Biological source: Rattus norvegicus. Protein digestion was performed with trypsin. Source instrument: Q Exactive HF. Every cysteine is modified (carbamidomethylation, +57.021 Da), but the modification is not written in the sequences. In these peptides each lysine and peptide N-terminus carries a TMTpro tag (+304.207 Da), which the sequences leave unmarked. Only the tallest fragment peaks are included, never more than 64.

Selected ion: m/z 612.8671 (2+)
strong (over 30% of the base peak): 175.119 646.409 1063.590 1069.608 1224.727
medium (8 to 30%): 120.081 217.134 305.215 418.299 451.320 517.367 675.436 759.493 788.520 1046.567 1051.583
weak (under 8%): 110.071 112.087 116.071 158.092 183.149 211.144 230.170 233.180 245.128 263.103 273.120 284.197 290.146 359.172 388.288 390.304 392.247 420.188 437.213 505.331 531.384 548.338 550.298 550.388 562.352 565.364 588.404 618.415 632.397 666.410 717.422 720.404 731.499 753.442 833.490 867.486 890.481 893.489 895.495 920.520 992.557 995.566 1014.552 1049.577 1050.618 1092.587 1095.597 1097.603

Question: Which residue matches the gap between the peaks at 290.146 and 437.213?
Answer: Spacing 147.067 -> phenylalanine (F), residue mass 147.068.

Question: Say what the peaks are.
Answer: 175.119 y1 | 290.146 y2 | 437.213 y3 | 550.298 y4 | 720.404 y6 | 833.490 y7 | 392.247 b1 | 505.331 b2 | 562.352 b3 | 675.436 b4 | 788.520 b5 | 1050.618 b7 | 158.092 y1-NH3 | 273.120 y2-NH3 | 420.188 y3-NH3 | 1224.727 prec | 112.087 imm. R-NH3 | 120.081 imm. F | 305.215 whole tag

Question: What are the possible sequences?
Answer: SLGLIFDR
Estimated confidence: very strong, 99%
Could also be: none close

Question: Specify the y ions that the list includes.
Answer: y1, y2, y3, y4, y6 and y7.

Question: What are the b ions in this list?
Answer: b1, b2, b3, b4, b5 and b7.

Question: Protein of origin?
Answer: Synaptotagmin-like protein 5 (Sytl5, Q812E4), residues 70 to 77.

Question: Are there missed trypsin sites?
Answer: No missed cleavages.